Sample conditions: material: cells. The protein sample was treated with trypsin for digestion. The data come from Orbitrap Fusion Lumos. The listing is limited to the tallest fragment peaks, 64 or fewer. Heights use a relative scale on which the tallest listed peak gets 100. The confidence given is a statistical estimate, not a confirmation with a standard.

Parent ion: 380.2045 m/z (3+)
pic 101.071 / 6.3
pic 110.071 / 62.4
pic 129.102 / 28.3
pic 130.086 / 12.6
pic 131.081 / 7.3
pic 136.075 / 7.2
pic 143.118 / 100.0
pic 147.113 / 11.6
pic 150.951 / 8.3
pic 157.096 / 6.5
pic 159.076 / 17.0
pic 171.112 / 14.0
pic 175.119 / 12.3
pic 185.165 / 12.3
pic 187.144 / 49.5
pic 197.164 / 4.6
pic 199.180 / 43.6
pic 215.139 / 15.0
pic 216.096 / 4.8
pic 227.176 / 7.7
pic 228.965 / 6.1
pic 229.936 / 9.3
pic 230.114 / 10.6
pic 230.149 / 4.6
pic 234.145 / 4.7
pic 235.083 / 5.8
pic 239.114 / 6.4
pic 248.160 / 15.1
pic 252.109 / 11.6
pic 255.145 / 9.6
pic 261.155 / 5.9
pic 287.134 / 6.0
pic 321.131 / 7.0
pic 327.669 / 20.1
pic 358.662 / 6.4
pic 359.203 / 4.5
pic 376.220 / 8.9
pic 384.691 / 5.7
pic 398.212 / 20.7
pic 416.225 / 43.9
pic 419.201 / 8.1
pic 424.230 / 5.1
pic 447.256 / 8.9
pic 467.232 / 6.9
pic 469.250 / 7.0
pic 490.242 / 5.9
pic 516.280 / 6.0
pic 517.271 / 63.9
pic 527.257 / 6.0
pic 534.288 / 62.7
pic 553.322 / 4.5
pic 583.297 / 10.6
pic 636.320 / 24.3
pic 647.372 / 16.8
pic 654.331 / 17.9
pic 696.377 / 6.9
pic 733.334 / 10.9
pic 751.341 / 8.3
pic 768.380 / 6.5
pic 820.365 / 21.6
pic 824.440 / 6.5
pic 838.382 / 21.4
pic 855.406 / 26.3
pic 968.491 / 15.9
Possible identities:
- GLLSNHTGSPR, 0.99
Modifications: none | Formula: C47H79N17O16 | Bond coverage: 8 of 10 | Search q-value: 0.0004 | Residues the ladder does not order: G1-L2, S9-P10
Interpreted peaks:
y1: 175.119
y3: 359.203
y4: 416.225
y5: 517.271
y6: 654.331
y6(2+): 327.669
y7: 768.380
y7(2+): 384.691
y8: 855.406
y9: 968.491
b2: 171.112
y2-17: 255.145
y4-18: 398.212
y6-18: 636.320
y7-17: 751.341
y8-17: 838.382
y8-18(2+): 419.201
a2: 143.118
int TG-28: 131.081
int TG: 159.076
int LL-28: 199.180
int LL: 227.176
int HT: 239.114
int NH: 252.109
imm(H): 110.071